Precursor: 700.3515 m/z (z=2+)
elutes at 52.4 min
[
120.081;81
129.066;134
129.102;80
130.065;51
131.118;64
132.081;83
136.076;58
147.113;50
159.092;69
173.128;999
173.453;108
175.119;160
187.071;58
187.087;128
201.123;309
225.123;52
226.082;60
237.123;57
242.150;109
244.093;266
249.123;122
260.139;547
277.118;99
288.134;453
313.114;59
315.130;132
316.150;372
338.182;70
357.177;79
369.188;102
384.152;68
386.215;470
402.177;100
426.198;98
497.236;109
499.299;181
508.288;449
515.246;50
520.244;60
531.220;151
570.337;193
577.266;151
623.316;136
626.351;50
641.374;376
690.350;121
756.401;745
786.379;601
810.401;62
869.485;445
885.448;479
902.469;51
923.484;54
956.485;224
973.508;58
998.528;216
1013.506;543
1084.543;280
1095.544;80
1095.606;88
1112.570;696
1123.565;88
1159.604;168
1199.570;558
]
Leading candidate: SIDAGAVYDGIYR
Confidence: 90%
Close rivals: none close
Elemental formula: C62H94N16O21 | Backbone bonds with an ion: 10 of 12 | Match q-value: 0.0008 | Stretches of unproven order: S1-I2, G10-I11
Explained peaks: internal-AG (129.066); Y immonium (136.076); a2 (173.128); y1 (175.119); internal-DA (187.071); b2 (201.123); internal-DAG (244.093); internal-DAGA (315.130); b3 (316.150); y2 (338.182); internal-IDAG (357.177); b5-H2O (426.198); b6-H2O (497.236); y4 (508.288); b6 (515.246); y5 (623.316); y6 (786.379); y7 (885.448); y8 (956.485); y9 (1013.506); y10 (1084.543); y11 (1199.570)
Probable second peptide in the scan: TWNEIDAALPNR [z=2] - b2 (288.134); y3 (386.215); b3 (402.177); y4 (499.299); b4 (531.220); y5 (570.337); y6 (641.374); y7 (756.401); y8 (869.485); y9 (998.528); y10 (1112.570)

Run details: The study covers Sulfurospirillum multivorans and Sulfurospirillum cavolei NBRC 109482. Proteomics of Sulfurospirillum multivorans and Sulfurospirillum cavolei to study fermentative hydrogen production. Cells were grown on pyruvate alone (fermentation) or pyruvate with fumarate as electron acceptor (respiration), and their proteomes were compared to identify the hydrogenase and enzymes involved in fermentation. Sample details: material: cells; extract: crude extract, short SDS gel cleanup. Protease: trypsin. Mass spectrometer: Orbitrap Fusion. Fragmentation method: HCD.